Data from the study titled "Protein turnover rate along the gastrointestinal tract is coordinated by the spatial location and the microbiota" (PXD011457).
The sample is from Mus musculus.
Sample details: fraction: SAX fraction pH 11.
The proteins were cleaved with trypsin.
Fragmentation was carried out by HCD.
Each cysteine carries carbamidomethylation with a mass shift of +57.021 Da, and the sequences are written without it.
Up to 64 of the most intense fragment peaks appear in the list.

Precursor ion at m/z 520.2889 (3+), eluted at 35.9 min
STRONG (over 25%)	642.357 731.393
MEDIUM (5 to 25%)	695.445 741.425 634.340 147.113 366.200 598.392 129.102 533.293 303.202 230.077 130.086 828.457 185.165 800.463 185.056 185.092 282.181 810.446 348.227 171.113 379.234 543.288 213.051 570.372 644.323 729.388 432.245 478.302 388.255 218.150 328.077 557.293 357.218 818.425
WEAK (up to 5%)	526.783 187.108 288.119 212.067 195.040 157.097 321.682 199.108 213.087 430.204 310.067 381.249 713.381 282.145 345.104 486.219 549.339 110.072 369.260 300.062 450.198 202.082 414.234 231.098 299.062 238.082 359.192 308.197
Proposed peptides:
  VIRSADVSPTTEGVK (confidence 0.99)
Modifications: none | Mass error: +5.5 ppm | Precursor neutral mass: 1557.845 Da | Residues whose order the peaks leave open: V1-R3, S4-D6, G13-V14
Labelled peaks: 129.102 [y1-H2O]; 130.086 [y1-NH3]; 147.113 [y1]; 157.097 [int GV]; 171.113 [int PT-CO]; 185.092 [int SP]; 185.165 [a2]; 187.108 [int VS]; 199.108 [int PT]; 213.087 [int TE-H2O]; 231.098 [int TE]; 288.119 [int TEG]; 303.202 [y3]; 321.682 [b6^2]; 366.200 [y7^2]; 369.260 [b3]; 414.234 [y4-H2O]; 430.204 [int RSAD]; 432.245 [y4]; 486.219 [int PTTEG]; 533.293 [y5]; 634.340 [y6]; 642.357 [b6]; 713.381 [y7-H2O]; 731.393 [y7]; 741.425 [b7]; 800.463 [a8]; 810.446 [b8-H2O]; 818.425 [y8]; 828.457 [b8]